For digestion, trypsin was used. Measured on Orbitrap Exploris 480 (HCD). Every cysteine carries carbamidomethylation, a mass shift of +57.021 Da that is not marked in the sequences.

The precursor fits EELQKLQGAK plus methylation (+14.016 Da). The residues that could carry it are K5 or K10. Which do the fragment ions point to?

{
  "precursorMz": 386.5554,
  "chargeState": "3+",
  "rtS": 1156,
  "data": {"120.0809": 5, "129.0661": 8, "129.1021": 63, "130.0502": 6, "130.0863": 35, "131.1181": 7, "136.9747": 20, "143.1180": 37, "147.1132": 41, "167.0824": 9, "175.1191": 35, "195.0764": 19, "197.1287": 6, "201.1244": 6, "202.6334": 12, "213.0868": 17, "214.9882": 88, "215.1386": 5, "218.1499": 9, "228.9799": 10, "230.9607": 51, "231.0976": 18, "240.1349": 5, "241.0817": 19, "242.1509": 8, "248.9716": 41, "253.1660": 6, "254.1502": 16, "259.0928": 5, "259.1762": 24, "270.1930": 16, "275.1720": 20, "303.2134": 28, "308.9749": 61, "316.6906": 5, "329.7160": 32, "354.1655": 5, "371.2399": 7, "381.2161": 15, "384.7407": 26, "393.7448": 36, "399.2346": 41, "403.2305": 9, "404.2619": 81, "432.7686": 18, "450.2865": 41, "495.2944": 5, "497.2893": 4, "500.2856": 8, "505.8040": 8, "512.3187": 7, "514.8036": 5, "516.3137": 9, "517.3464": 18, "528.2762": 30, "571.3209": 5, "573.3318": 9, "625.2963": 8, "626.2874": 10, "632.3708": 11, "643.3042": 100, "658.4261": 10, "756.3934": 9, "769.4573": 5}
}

Supporting ion data: y(1) at 147.1132, y(3) at 275.1720 and y(4) at 403.2305. Fit: K5, not K10. The modification lies on K5, hence EELQK[Methyl]LQGAK.

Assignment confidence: 0.90
Matched peaks: 129.1021 y(1)-H2O; 450.2865 y(8)^2; 147.1132 y(1); 393.7448 y(7)^2; 130.0863 y(1)-NH3; 329.7160 y(6)^2; 275.1720 y(3); 241.0817 b(2)-H2O; 231.0976 a(2); 658.4261 y(6); 403.2305 y(4); 516.3137 y(5); 218.1499 y(2); 505.8040 y(9)-H2O^2; 512.3187 int. QK[Methyl]LQ; 201.1244 y(2)-NH3; 354.1655 b(3)-H2O; 514.8036 y(9)^2; 259.0928 b(2); 769.4573 y(7)-NH3